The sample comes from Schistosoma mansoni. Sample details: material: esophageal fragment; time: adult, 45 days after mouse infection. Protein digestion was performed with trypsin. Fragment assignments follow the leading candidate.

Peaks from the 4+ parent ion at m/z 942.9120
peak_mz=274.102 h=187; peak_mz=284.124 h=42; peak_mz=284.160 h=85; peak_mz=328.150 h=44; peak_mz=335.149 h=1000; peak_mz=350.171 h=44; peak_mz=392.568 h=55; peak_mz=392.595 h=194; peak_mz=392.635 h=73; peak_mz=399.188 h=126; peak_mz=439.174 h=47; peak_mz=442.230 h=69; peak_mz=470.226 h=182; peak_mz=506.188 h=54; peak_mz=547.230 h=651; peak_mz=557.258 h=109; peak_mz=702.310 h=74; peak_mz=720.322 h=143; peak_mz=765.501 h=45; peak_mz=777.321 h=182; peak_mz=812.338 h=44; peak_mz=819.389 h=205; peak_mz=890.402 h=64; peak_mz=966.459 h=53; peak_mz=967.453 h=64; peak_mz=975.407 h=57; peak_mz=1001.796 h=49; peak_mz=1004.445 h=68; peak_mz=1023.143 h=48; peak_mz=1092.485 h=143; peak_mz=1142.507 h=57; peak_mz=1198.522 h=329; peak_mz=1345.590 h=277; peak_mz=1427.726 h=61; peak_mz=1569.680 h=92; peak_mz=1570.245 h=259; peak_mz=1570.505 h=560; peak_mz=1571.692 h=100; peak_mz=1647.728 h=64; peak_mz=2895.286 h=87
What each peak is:
274.10,b3
284.12,int GEP
284.16,int PVS
328.15,int TEP
335.15,y2
350.17,int SYV
399.19,int PVSD
442.23,a5
470.23,b5
547.23,y4
557.26,b6
777.32,y6
812.34,b9-H2O
890.40,y7
975.41,b10-H2O
1004.45,y8
1092.49,b11
1198.52,y10
1345.59,y11
1569.68,y13
Proposed sequence: SGEPVSDASYVFLNGQSTMNDSHFGHNLTEPDC(+57.02)R
Reliability: 0.90
Competing matches: none
Mods: carbamidomethylation on C33
Elemental formula: C158H234N46O58S2
Theoretical neutral mass: 3767.6217 Da
Matched intensity: 62%
Cleavages seen: 12 of 33
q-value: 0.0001
Protein: Clathrin light chain (G4VKR5)
Observed mass: 3767.619 Da
Order taken from the database: S1-E3, P4-V5, D7-V11, F12-D21, S22-H23, G25-H26, T29-E30, P31-D32, C33-R34